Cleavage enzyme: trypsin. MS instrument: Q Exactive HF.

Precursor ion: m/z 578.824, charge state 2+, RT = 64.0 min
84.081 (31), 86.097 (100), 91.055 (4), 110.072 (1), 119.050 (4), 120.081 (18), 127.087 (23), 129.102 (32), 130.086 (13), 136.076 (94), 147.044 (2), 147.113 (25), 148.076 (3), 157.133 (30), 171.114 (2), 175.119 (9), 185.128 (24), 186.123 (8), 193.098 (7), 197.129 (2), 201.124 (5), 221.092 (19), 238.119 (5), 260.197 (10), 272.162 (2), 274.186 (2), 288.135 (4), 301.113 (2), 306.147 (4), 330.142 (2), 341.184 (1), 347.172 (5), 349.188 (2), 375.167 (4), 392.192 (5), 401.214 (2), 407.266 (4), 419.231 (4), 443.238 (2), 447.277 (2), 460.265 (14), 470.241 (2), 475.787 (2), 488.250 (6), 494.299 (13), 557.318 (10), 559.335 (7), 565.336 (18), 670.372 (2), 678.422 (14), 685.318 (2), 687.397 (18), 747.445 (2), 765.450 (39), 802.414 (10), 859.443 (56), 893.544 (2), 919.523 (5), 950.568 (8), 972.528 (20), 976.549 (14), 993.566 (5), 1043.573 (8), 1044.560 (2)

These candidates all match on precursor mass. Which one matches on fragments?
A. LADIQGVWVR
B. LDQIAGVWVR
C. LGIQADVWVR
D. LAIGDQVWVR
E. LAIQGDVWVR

Answer: D
Totals of matched b and y ions: 7 for A, 6 for B, 6 for C, 10 for D and 8 for E.

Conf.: 90%
Explained peaks: 86.097 [L/I immonium], 859.443 [y7], 157.133 [a2], 185.128 [b2], 972.528 [y8], 687.397 [y5], 460.265 [y3], 802.414 [y6], 175.119 [y1], 1043.573 [y9], 559.335 [y4], 443.238 [y3-17], 274.186 [y2], 670.372 [y5-17], 301.113 [int GDQ]